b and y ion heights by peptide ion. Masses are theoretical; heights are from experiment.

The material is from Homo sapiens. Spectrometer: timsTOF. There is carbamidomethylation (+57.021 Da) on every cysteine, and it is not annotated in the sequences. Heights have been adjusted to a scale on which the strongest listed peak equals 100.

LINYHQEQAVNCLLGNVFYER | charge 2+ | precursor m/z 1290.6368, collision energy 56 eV
341.218	84	b3
614.293	56	y4
641.341	81	b5
769.399	100	b6
898.442	67	b7

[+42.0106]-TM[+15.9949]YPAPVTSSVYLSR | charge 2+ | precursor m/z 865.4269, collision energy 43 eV
811.431	46	y7
912.479	73	y8
1108.600	49	y10
1276.690	100	y12
1439.753	38	y13

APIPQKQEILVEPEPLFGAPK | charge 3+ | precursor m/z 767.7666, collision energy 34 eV
282.181	34	b3
365.218	23	y7 2+
446.748	42	b8 2+
478.266	49	y9 2+
503.290	47	b9 2+
507.293	74	b5
542.787	35	y10 2+
559.832	39	b10 2+
592.322	100	y11 2+
609.366	39	b11 2+
648.864	44	y12 2+
673.888	92	b12 2+
729.429	32	y7
833.956	42	y15 2+
858.472	33	y8
892.489	13	b8
955.525	75	y9
1005.573	47	b9
1010.559	23	y18 2+
1084.567	40	y10
1118.657	25	b10
1183.636	51	y11
1346.768	11	b12

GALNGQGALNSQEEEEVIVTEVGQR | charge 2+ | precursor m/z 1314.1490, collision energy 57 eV
303.178	100	y2
360.199	40	y3
459.267	63	y4
588.310	24	y5
689.358	36	y6
788.426	24	y7
901.510	7	y8
1387.706	39	y12

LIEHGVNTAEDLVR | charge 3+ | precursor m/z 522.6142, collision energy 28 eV
351.693	49	y6 2+
382.208	53	b7 2+
387.271	97	y3
432.732	35	b8 2+
493.277	48	b4
502.298	43	y4
550.298	51	b5
590.286	45	b11 2+
605.812	37	y11 2+
631.341	100	y5
649.367	44	b6
670.334	46	y12 2+
702.378	55	y6
726.876	40	y13 2+
763.410	40	b7
803.426	11	y7
864.457	62	b8
917.469	49	y8
935.495	21	b9

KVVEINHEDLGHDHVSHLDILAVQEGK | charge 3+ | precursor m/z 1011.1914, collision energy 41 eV
461.235	39	y4
569.366	90	b5
820.468	79	b7
861.932	77	b15 2+
972.536	100	y9
1085.620	66	y10
1222.679	20	y11